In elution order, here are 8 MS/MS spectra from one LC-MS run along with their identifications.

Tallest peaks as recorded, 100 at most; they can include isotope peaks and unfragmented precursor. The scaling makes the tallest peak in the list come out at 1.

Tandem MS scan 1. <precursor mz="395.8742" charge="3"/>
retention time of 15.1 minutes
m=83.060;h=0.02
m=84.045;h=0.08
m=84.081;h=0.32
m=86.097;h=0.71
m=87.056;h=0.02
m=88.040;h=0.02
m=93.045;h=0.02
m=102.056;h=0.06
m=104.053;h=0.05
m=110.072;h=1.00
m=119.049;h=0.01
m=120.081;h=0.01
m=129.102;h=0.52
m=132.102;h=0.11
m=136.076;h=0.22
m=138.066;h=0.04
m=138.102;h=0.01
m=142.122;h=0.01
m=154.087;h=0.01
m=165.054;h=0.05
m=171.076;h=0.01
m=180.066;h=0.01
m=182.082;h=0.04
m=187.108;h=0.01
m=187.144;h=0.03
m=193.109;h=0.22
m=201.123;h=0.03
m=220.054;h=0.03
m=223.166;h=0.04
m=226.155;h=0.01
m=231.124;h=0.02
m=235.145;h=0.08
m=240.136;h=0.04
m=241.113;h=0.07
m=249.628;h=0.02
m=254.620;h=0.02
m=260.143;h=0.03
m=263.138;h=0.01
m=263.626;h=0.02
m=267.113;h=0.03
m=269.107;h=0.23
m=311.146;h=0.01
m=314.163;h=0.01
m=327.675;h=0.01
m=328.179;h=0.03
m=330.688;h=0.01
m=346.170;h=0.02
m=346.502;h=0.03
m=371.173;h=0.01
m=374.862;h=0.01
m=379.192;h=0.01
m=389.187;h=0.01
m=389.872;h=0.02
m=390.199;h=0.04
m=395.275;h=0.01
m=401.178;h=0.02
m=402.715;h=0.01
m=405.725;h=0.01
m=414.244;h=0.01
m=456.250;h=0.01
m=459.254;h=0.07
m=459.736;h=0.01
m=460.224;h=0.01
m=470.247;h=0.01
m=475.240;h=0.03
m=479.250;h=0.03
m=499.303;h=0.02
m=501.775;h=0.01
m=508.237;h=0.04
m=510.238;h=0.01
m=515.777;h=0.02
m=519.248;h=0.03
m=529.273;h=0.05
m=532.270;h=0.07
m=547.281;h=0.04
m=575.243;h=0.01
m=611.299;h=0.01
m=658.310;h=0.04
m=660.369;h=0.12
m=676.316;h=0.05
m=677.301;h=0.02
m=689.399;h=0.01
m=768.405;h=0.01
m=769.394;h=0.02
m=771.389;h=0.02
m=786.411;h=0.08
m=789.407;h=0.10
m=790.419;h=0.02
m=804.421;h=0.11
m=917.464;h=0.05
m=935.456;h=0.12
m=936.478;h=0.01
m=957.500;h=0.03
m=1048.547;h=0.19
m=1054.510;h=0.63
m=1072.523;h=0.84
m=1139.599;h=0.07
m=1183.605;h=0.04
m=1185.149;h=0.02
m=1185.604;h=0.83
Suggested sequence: HMKEKREDL (0.99)
Modified residues: none; Monoisotopic mass: 1184.5972 Da; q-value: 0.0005; Residues whose order the peaks leave open: none
Marked peaks: y1 = 132.10, y4 = 532.27, y5 = 660.37, y5^2+ = 330.69, y6 = 789.41, y7^2+ = 459.25, y8 = 1048.55, b2 = 269.11, b4^2+ = 263.63, b5^2+ = 327.68, b6^2+ = 405.73, b7^2+ = 470.25, b8 = 1054.51, y8-H2O^2+ = 515.78, b3-H2O = 379.19, b4-H2O = 508.24, b4-H2O^2+ = 254.62, b8-NH3^2+ = 519.25, a2 = 241.11, prec-H2O^3+ = 389.87, prec-NH3^3+ = 390.20, prec = 1185.60, int(MK) = 260.14, int(MKE-H2O) = 371.17, int(MKE) = 389.19, int(RED) = 401.18, int(EKR) = 414.24, int(KRED) = 529.27, immonium E-H2O = 84.05, immonium K-NH3 = 84.08, immonium L/I = 86.10, immonium D = 88.04, immonium E = 102.06, immonium M = 104.05, immonium H = 110.07

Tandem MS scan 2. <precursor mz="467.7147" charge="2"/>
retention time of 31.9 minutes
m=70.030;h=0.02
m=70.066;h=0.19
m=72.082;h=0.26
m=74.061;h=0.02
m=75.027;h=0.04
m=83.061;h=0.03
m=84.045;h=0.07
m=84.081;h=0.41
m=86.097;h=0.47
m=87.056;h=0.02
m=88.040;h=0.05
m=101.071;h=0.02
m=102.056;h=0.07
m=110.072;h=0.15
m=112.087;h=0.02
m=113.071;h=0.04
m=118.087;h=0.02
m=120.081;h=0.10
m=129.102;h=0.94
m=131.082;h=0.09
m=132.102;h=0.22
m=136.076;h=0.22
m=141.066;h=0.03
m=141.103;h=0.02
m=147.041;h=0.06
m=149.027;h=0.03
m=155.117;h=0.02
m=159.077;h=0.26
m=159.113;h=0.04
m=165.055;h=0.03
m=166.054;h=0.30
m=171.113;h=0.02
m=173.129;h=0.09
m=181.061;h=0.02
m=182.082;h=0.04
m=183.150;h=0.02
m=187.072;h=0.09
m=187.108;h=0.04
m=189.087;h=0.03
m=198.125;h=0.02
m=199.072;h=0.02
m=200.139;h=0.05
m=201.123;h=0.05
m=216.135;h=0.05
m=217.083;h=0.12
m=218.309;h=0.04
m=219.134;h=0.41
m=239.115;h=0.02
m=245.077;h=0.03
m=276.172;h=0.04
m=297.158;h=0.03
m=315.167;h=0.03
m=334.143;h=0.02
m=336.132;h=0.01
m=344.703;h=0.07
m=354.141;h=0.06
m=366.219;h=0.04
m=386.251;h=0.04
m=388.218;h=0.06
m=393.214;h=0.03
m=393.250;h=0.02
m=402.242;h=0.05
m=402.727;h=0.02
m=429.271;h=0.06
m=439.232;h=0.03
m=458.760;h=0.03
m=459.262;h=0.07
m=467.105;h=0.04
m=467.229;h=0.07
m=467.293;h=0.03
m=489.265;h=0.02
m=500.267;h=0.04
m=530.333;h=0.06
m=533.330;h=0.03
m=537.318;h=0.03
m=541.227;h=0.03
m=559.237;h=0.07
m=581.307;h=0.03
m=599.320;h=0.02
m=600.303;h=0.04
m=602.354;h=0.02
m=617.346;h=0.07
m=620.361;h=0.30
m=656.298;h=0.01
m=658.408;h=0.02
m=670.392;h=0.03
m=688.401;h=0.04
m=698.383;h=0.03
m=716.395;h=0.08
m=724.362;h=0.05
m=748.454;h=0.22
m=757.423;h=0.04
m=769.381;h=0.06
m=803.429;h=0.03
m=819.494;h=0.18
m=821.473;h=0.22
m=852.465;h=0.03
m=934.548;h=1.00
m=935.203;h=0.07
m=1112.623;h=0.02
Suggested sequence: KADEDPIM(+15.99) (0.90)
Modified residues: oxidation on M8; Monoisotopic mass: 933.4113 Da; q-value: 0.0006; Residues whose order the peaks leave open: K1-A2, E4-D5
Marked peaks: y1 = 166.05, b2 = 200.14, b3 = 315.17, b5 = 559.24, b6 = 656.30, b7 = 769.38, b3-H2O = 297.16, b5-H2O = 541.23, immonium P = 70.07, immonium E-H2O = 84.05, immonium K-NH3 = 84.08, immonium L/I = 86.10, immonium D = 88.04, immonium E = 102.06

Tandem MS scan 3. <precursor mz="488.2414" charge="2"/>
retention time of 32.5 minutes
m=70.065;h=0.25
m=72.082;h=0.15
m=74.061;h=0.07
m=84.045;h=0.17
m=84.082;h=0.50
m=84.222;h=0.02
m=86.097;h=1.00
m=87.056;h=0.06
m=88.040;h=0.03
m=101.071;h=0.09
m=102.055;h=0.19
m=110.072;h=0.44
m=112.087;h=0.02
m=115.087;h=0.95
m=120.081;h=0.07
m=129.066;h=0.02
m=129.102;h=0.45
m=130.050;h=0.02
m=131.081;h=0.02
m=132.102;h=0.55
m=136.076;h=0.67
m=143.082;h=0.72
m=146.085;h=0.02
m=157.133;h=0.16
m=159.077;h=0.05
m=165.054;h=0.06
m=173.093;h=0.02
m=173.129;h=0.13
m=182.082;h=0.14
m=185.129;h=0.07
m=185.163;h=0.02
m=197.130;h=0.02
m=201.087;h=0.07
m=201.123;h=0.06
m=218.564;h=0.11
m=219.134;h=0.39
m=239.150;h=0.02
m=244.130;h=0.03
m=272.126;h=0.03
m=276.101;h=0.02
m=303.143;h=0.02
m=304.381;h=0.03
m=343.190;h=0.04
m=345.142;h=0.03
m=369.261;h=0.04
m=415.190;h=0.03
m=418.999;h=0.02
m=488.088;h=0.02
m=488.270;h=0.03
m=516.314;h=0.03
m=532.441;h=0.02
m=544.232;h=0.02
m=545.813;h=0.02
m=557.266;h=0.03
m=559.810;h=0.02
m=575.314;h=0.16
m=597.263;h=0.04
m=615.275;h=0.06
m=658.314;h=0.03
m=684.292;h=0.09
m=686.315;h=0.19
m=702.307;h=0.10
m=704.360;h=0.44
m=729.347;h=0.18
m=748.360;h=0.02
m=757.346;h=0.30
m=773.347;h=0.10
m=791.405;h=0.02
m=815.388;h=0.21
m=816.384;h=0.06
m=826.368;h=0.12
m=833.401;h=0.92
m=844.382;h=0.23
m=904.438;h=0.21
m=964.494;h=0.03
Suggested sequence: AAEEREASL (0.99)
Modified residues: none; Monoisotopic mass: 974.4669 Da; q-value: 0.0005; Residues whose order the peaks leave open: none
Marked peaks: y1 = 132.10, y2 = 219.13, y5 = 575.31, y6 = 704.36, y7 = 833.40, y8 = 904.44, b2 = 143.08, b3 = 272.13, b5 = 557.27, b6 = 686.32, b7 = 757.35, b8 = 844.38, y2-H2O = 201.12, y7-H2O = 815.39, b8-H2O = 826.37, a2 = 115.09, a3 = 244.13, a6 = 658.31, a8 = 816.38, int(AS-CO) = 131.08, int(AS) = 159.08, int(AE-CO) = 173.09, int(AE) = 201.09, immonium E-H2O = 84.05, immonium L/I = 86.10, immonium E = 102.06, immonium R-NH3 = 112.09

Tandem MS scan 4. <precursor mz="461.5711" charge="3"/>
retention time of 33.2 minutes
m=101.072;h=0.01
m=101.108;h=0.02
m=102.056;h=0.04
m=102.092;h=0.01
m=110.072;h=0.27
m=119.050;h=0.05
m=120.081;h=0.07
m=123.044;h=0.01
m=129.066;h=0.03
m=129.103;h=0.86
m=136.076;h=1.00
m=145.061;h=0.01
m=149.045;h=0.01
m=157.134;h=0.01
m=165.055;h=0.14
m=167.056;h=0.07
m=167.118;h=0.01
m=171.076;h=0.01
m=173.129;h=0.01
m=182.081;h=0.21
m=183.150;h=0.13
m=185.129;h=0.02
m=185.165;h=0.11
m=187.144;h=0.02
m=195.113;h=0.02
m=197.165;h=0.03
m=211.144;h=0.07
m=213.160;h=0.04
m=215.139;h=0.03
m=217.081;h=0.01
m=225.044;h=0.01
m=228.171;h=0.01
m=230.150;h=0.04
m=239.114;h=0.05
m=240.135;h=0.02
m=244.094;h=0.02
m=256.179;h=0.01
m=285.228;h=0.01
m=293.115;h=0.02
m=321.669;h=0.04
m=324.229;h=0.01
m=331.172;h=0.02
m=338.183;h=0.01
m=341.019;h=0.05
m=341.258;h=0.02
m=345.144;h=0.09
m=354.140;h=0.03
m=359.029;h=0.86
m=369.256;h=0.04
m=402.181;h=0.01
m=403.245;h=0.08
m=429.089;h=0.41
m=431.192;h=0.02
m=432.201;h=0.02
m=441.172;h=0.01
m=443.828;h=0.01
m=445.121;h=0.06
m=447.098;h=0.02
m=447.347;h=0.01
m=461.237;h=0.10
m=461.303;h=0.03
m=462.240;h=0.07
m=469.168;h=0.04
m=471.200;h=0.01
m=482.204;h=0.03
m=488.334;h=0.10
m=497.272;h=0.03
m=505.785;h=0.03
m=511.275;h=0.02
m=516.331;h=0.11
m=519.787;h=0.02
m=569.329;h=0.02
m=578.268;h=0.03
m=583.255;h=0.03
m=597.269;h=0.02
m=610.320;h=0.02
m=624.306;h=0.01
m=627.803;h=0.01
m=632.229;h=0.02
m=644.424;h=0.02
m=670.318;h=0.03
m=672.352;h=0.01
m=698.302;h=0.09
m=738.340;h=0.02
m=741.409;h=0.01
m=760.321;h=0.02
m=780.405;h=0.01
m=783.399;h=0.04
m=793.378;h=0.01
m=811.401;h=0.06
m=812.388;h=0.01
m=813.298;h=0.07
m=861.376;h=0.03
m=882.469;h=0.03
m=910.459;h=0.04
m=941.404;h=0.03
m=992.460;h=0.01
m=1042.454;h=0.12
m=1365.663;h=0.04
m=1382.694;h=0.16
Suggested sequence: KVITKDDTHYY (0.99)
Modified residues: none; Monoisotopic mass: 1381.6878 Da; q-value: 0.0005; Residues whose order the peaks leave open: none
Marked peaks: y1 = 182.08, y2 = 345.14, y3 = 482.20, y4 = 583.26, y6 = 813.30, y7 = 941.40, y7^2+ = 471.20, y8 = 1042.45, y9^2+ = 578.27, y10^2+ = 627.80, b2 = 228.17, b3 = 341.26, b9^2+ = 519.79, b2-NH3 = 211.14, b3-NH3 = 324.23, b9-NH3^2+ = 511.28, a1 = 101.11, prec = 1382.69, int(DTH) = 354.14, int(THY) = 402.18, int(DDTH) = 469.17, immonium H = 110.07, immonium Y = 136.08
Looks chimeric with: RVFLKNEKGQY (3+), giving b2 = 256.18, b3 = 403.25, b4 = 516.33, b5 = 644.42, y6 = 738.34

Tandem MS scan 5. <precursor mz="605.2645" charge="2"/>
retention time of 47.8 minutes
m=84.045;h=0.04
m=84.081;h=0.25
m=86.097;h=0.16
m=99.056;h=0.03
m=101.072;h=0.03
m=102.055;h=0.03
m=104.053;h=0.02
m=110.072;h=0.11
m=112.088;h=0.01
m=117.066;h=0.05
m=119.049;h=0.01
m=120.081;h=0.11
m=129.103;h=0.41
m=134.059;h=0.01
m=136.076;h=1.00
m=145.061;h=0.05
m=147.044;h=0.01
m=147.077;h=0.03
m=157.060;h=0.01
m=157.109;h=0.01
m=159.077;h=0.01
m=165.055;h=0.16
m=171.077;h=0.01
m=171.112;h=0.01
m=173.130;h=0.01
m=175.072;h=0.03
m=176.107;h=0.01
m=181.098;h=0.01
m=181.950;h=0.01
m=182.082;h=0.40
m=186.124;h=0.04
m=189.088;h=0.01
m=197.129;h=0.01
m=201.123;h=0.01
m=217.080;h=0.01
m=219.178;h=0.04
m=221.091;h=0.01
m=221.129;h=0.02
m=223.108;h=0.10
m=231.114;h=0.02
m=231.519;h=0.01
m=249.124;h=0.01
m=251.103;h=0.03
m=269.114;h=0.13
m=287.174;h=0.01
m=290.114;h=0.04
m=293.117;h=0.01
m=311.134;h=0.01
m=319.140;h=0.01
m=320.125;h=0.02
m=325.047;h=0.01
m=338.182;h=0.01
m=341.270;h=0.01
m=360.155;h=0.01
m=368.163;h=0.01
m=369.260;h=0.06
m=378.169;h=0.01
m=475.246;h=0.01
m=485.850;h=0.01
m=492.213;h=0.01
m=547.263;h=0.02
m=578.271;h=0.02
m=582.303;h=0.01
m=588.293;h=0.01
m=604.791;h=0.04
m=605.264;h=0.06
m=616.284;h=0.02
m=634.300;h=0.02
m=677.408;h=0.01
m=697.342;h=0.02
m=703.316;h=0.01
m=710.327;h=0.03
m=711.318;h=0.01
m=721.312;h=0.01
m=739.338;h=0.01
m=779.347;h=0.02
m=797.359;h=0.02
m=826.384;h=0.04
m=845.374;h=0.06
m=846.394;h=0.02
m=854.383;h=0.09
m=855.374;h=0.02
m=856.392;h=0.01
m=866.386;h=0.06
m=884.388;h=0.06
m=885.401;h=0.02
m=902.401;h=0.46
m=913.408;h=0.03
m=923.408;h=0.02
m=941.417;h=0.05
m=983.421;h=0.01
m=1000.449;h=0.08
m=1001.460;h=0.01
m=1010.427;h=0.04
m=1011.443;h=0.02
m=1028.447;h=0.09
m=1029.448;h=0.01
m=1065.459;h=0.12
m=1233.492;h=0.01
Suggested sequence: GSYGGRFESSY (0.99)
Modified residues: none; Monoisotopic mass: 1208.5098 Da; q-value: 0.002; Residues whose order the peaks leave open: G1-S2, G5-R6, F7-E8
Marked peaks: y1 = 182.08, y2 = 269.11, y7 = 845.37, y8 = 902.40, y9 = 1065.46, b2 = 145.06, b6 = 578.27, b8 = 854.38, b9 = 941.42, b10 = 1028.45, y2-H2O = 251.10, y8-H2O = 884.39, b3-H2O = 290.11, b9-H2O = 923.41, b10-H2O = 1010.43, a2 = 117.07, a8 = 826.38, a10 = 1000.45, prec^2+ = 605.26, int(SS-CO) = 147.08, int(SS-H2O) = 157.06, int(SS) = 175.07, int(ES-CO) = 189.09, int(ES) = 217.08, int(YG) = 221.09, immonium E-H2O = 84.05, immonium E = 102.06, immonium R-NH3 = 112.09, immonium F = 120.08, immonium Y = 136.08, a10 isotope = 1001.46, b10 isotope = 1029.45

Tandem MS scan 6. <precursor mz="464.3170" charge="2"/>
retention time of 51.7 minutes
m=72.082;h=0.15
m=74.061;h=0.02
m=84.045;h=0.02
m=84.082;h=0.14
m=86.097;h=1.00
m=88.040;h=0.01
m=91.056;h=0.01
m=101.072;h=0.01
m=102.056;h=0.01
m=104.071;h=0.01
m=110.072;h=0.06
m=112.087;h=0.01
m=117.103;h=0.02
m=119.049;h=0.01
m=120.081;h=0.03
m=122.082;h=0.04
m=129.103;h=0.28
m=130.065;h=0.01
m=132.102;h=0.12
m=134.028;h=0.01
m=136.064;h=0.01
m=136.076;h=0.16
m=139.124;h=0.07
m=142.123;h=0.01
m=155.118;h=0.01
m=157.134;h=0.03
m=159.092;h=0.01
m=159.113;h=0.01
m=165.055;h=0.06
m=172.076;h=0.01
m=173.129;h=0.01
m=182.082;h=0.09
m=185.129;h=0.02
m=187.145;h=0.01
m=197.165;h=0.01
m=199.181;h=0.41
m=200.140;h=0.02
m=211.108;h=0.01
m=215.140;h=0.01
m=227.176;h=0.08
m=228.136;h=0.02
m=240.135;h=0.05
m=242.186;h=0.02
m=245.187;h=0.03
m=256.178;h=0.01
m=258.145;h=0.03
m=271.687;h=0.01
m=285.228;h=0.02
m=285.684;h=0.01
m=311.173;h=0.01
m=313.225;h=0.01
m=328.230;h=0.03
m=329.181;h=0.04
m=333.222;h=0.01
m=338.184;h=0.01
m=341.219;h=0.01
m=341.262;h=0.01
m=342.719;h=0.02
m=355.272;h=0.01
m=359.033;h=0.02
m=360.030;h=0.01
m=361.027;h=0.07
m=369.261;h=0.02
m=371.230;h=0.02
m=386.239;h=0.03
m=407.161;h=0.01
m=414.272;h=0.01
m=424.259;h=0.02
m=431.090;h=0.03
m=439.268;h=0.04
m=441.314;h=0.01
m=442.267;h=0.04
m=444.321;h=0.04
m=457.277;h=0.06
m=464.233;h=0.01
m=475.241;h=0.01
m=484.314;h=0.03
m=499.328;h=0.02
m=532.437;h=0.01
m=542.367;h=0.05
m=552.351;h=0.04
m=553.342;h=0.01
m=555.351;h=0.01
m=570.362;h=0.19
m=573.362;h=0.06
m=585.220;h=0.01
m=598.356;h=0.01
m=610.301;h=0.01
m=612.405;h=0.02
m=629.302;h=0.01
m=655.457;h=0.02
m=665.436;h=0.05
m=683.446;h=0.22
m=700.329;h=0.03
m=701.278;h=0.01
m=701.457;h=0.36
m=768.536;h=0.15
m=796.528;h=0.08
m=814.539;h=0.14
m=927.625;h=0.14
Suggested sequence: LLKEKAIL (0.99)
Modified residues: none; Monoisotopic mass: 926.6165 Da; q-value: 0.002; Residues whose order the peaks leave open: none
Marked peaks: y1 = 132.10, y2 = 245.19, y4 = 444.32, y5 = 573.36, y6 = 701.46, y7 = 814.54, b2 = 227.18, b3 = 355.27, b4 = 484.31, b5 = 612.41, b6 = 683.45, b7 = 796.53, y5-H2O = 555.35, y6-NH3^2+ = 342.72, b6-H2O = 665.44, b6-H2O^2+ = 333.22, a2 = 199.18, a7 = 768.54, prec = 927.63, int(AI-CO) = 157.13, int(AI) = 185.13, int(KA) = 200.14, int(KE-H2O) = 240.14, int(LK) = 242.19, int(KE) = 258.15, int(EKA-H2O) = 311.17, int(KAI) = 313.23, int(EKA) = 329.18, int(LKE) = 371.23, int(KEK) = 386.24, int(EKAI) = 442.27, int(KEKA) = 457.28, int(LKEK) = 499.33, immonium E-H2O = 84.05, immonium K-NH3 = 84.08, immonium L/I = 86.10, immonium E = 102.06

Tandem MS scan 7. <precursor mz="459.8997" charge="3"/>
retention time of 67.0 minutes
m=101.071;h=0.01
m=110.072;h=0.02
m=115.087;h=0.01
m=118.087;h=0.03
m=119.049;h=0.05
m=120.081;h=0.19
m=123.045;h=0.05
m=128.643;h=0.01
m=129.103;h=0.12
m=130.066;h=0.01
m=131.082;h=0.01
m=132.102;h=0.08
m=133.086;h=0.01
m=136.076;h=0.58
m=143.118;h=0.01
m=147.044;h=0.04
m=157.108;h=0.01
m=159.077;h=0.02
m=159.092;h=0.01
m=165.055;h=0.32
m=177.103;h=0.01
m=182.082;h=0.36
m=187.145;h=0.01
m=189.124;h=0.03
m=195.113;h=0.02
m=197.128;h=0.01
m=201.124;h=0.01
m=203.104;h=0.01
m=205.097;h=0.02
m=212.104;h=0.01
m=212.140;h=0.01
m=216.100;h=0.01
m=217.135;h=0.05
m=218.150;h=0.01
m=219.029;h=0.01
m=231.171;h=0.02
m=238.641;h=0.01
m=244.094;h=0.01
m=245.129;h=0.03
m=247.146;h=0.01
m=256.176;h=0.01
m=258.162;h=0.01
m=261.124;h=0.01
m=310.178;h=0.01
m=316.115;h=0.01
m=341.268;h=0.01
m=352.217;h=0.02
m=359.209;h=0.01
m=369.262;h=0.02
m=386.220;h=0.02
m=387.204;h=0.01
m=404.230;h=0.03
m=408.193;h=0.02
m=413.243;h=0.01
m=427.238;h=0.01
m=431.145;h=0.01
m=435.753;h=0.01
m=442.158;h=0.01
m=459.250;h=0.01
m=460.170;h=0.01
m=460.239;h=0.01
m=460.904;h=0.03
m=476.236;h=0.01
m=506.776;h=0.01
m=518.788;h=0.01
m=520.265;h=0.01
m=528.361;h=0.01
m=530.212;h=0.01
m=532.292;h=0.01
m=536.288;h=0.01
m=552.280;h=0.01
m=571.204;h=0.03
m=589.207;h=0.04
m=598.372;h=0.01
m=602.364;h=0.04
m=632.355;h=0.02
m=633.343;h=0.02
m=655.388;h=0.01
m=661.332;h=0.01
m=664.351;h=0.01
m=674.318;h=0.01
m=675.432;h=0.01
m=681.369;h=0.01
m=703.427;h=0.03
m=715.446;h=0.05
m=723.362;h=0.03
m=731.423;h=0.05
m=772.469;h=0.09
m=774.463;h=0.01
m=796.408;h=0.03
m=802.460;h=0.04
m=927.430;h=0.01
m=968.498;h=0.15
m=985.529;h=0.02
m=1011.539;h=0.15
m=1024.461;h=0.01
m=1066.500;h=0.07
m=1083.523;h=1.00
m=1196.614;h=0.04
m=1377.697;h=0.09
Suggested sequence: RYRYTLDDLY (0.90)
Modified residues: none; Monoisotopic mass: 1376.6725 Da; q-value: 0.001; Residues whose order the peaks leave open: R1-R3, Y4-L6
Marked peaks: y1 = 182.08, b3^2+ = 238.64, b6^2+ = 427.24, b7 = 968.50, b8 = 1083.52, b9 = 1196.61, b5-NH3 = 723.36, b7-NH3^2+ = 476.24, b8-NH3 = 1066.50, immonium Y = 136.08

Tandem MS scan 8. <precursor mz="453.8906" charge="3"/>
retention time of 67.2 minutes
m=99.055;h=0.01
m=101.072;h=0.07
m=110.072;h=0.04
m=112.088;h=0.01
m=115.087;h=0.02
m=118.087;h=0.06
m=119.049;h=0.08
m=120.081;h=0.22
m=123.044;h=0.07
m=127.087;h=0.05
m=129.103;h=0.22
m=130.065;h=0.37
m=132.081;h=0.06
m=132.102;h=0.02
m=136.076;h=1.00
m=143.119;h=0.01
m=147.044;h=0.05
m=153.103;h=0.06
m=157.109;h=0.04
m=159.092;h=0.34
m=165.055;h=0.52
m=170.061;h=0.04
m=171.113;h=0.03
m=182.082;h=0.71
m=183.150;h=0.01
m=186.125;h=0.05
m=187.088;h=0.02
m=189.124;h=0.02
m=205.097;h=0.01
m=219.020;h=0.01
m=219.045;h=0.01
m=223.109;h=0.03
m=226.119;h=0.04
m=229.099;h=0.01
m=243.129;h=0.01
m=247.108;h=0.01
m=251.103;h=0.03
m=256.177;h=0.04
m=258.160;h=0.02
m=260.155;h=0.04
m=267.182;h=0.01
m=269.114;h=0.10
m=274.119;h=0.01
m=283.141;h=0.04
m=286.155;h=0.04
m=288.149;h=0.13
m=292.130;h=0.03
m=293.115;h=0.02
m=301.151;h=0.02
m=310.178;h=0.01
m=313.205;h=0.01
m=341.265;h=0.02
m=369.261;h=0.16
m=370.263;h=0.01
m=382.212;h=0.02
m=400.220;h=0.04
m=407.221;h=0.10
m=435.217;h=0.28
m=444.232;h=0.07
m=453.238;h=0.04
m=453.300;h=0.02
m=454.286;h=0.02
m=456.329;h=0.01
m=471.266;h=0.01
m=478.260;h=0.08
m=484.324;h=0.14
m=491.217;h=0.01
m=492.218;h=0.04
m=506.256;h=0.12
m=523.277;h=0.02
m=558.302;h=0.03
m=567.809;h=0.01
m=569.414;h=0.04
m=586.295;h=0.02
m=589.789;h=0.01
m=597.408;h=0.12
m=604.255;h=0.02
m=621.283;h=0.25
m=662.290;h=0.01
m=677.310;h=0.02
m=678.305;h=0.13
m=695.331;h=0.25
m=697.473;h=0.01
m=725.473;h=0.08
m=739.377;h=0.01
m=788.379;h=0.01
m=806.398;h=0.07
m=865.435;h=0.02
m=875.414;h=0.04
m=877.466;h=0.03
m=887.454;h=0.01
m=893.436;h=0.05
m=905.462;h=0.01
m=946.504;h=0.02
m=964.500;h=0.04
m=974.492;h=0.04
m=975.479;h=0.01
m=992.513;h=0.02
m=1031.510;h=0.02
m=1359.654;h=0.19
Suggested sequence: RMFADGKVWSY (0.99)
Modified residues: none; Monoisotopic mass: 1358.6441 Da; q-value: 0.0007; Residues whose order the peaks leave open: R1-M2
Marked peaks: y1 = 182.08, y2 = 269.11, y6 = 739.38, b2 = 288.15, b3 = 435.22, b4 = 506.26, b5 = 621.28, b6 = 678.31, b7 = 806.40, b8 = 905.46, b10^2+ = 589.79, y2-H2O = 251.10, b5-NH3 = 604.26, b7-H2O = 788.38, b8-H2O = 887.45, b8-H2O^2+ = 444.23, a2 = 260.16, a3 = 407.22, a4 = 478.26, a8 = 877.47, prec = 1359.65, int(GK) = 186.13, int(VW-CO) = 258.16, int(WS) = 274.12, int(VW) = 286.16, int(DGK) = 301.15, int(DGKV) = 400.22, immonium R-NH3 = 112.09, immonium F = 120.08, immonium Y = 136.08, immonium W = 159.09

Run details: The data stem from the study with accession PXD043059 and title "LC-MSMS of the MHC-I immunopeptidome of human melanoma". This sample is of Homo sapiens origin. Conditions of this sample: extract: MHC class I immunoprecipitated peptides. Keep in mind that nobody digested this sample with a protease before measuring it. The peptides were measured on orbitrap.